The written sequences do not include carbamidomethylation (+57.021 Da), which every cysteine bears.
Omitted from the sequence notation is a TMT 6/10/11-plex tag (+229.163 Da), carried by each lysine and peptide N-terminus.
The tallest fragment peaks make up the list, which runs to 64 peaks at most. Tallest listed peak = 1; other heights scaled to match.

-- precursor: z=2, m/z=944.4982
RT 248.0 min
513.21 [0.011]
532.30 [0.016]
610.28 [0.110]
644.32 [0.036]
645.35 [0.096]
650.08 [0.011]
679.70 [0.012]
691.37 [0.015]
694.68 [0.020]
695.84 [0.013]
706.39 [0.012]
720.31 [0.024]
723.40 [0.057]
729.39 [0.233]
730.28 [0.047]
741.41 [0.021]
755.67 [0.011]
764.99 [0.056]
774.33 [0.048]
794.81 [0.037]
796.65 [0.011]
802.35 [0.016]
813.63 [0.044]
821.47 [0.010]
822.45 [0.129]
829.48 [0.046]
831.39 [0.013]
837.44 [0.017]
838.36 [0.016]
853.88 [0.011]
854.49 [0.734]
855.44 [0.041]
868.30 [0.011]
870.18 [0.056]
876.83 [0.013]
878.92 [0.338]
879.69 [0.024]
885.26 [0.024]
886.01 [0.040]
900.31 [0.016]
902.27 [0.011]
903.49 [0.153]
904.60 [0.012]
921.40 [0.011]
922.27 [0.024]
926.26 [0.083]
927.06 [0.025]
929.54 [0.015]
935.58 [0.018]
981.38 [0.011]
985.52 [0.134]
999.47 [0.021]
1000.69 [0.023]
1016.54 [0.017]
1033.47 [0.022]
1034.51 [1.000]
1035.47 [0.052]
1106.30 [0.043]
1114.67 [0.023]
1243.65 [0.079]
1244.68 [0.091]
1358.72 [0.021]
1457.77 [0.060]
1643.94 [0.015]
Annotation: {"644.32": "y6", "645.35": "b4", "774.33": "b5", "854.49": "y8", "855.44": "y8 iso1", "903.49": "b6", "904.60": "b6 iso1", "985.52": "y9", "1016.54": "b7-H2O", "1034.51": "b7", "1035.47": "b7 iso1", "1243.65": "y11", "1244.68": "b9", "1358.72": "b10", "1457.77": "b11"}
Potential peptides:
* NTSIEEMPLNVADLI - 99%
Theoretical neutral mass: 1886.9862 Da; Precursor error: -2.3 ppm; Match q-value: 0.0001; Observed mass: 1886.982 Da; Specificity: one end was not made by the enzyme

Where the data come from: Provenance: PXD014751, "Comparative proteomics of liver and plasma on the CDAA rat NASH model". Source organism: Rattus norvegicus. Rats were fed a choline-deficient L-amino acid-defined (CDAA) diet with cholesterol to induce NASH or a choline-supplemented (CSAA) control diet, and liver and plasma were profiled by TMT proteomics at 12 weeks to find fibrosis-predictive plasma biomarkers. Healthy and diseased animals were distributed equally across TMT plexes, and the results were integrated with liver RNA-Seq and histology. Experimental condition: strain: Han Wistar (RjHan:WI); time: 12 weeks on diet; diet: CDAA and CSAA animals mixed in one TMT plex. Protease used: trypsin. Instrument: Orbitrap Fusion Lumos (fragmentation by CID). Fragment m/z values are accurate only to about 0.5.